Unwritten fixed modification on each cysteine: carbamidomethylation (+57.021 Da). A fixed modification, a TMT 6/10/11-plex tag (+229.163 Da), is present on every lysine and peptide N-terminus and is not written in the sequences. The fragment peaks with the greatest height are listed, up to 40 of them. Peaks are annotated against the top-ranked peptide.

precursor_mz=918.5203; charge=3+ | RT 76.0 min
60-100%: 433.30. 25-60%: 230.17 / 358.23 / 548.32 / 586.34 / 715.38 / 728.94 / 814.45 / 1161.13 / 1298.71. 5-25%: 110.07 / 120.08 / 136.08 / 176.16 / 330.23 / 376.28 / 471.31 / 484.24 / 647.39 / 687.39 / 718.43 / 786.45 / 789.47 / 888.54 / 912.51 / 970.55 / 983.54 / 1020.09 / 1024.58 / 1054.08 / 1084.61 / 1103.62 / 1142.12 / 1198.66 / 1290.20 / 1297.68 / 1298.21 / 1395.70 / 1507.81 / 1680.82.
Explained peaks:
| m/z | ion |
|---|---|
| 376.28 | y1 |
| 433.30 | y2 |
| 548.32 | y3 |
| 647.39 | y4 |
| 718.43 | y5 |
| 789.47 | y6 |
| 888.54 | y7 |
| 728.94 | y12 2+ |
| 786.45 | y13 2+ |
| 970.55 | y17 2+ |
| 1020.09 | y18 2+ |
| 1084.61 | y19 2+ |
| 1142.12 | y20 2+ |
| 1198.66 | y21 2+ |
| 358.23 | b1 |
| 471.31 | b2 |
| 586.34 | b3 |
| 715.38 | b4 |
| 814.45 | b5 |
| 1297.68 | b10 |
| 1054.08 | b18 2+ |
| 1103.62 | b19 2+ |
| 1161.13 | b20 2+ |
| 330.23 | a1 |
| 687.39 | a4 |
| 912.51 | parent-H2O 3+ |
| 484.24 | int PASID |
| 230.17 | whole tag |
Proposed sequence: QLDEVPASIDALREVVAAVN(+0.98)GK
P(correct): 99%
Monoisotopic mass: 2752.5377 Da
Mass error: +0.5 ppm
Bond coverage: 14 of 21
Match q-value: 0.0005
Taxon: Mus musculus
Measured neutral mass: 2752.539 Da
Order not fixed by the main ion series: P6-I9, A11-V15

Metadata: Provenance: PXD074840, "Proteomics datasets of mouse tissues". Material from Mus musculus was analysed. Sample conditions: strain: C57BL/6N; sex: male and female mixed in TMT set. Protein digestion was performed with trypsin. Fragmentation was carried out by HCD, with Orbitrap Exploris 240 as the instrument.